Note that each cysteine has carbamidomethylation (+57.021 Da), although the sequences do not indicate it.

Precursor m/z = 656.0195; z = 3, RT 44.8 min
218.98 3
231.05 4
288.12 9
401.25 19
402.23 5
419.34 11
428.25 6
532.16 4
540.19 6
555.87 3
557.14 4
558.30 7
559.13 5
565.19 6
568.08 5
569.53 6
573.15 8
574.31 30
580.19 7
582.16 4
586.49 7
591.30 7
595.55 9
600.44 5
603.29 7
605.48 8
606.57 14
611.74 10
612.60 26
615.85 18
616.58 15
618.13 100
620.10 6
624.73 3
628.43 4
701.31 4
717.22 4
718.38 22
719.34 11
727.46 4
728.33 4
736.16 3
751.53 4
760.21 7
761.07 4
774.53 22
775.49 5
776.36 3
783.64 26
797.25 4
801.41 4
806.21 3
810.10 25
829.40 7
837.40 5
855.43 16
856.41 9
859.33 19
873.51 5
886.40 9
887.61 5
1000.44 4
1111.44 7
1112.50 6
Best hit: DQIRTSQGPKHTSEIRL [99%]
PTMs: none | Formula: C82H140N28O28 | Mass error: -1.3 ppm | From protein: Probable succinate dehydrogenase [ubiquinone] flavoprotein subunit, mitochondrial (sdh1, Q9UTJ7) | Position in protein: 491-507
Labelled peaks: 618.13 -> y16^3, 612.60 -> b16^3, 783.64 -> b14^2, 774.53 -> b14-H2O^2, 718.38 -> y6, 401.25 -> y3, 615.85 -> b11-H2O^2, 855.43 -> y7, 719.34 -> y6 M+1, 886.40 -> b8, 288.12 -> y2, 856.41 -> y7 M+1, 829.40 -> b7, 428.25 -> y7^2, 402.23 -> y3 M+1, 837.40 -> y7-H2O, 727.46 -> y13^2, 801.41 -> a7

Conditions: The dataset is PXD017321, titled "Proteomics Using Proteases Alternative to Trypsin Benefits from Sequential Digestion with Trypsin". The sample originates from Schizosaccharomyces pombe OY26. Sample conditions: strain: oy26; material: whole cell lysate; extract: in-gel digest with AspN. Enzyme: Asp-N. These are CID spectra acquired on LTQ Orbitrap Elite. The fragment scans are low resolution (about ±0.5 m/z).